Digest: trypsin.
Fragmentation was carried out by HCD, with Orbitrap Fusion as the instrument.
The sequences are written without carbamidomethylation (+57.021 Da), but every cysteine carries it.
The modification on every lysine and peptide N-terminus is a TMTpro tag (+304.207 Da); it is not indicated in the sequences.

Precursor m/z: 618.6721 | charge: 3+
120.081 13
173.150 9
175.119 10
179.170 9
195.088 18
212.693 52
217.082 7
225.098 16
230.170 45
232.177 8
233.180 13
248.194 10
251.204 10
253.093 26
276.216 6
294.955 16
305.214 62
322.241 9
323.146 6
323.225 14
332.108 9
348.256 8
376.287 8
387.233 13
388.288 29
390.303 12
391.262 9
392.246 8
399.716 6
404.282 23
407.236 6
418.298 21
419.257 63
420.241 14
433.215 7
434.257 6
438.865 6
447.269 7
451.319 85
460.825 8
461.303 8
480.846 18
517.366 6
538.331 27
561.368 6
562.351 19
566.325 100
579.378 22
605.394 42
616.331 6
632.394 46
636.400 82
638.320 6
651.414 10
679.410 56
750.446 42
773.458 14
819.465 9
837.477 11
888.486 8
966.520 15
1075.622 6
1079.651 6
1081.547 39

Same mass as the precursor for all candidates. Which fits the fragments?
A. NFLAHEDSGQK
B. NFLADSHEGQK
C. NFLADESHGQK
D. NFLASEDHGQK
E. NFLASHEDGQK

It's D: NFLASEDHGQK.

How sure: 99%
Fragment annotation: 566.325 [b2], 451.319 [y1], 636.400 [y3], 419.257 [b1], 305.214 [intact tag], 679.410 [b3], 750.446 [b4], 1081.547 [b7], 538.331 [a2], 253.093 [internal DH], 579.378 [y2], 562.351 [y2-NH3], 195.088 [internal HG], 225.098 [internal DH-CO], 966.520 [b6], 773.458 [y4], 120.081 [immonium F], 387.233 [y4 2+], 837.477 [b5], 651.414 [a3], 391.262 [a1], 332.108 [internal SED], 819.465 [b5-H2O], 888.486 [y5], 217.082 [internal SE], 561.368 [y2-H2O], 323.146 [internal HGQ], 638.320 [b9 2+]